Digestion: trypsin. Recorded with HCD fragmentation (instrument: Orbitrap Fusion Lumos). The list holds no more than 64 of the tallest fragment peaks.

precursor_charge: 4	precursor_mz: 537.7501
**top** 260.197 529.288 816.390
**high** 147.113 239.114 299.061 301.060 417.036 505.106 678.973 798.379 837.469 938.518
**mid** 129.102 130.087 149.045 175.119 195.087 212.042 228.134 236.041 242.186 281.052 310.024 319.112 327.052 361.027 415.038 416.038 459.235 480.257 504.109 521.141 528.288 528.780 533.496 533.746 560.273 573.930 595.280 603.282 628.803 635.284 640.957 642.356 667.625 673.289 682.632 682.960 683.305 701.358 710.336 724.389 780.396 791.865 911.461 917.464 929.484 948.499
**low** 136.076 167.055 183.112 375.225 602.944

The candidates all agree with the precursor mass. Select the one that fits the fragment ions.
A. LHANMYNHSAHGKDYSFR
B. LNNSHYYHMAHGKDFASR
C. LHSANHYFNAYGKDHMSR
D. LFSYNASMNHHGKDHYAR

LNNSHYYHMAHGKDFASR, labeled B.

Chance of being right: 0.99
Fragment annotation: 136.076 imm. Y, 175.119 y1, 228.134 b2, 459.235 y8++, 480.257 y4, 533.496 parent-NH3++++, 533.746 parent-NH3++++ M+1, 560.273 y10++, 573.930 y14+++, 595.280 y5, 602.944 y15+++, 603.282 y15+++ M+1, 628.803 y11++, 640.957 y16+++, 678.973 y17+++, 710.336 y12++, 780.396 y7, 791.865 y13++, 917.464 y8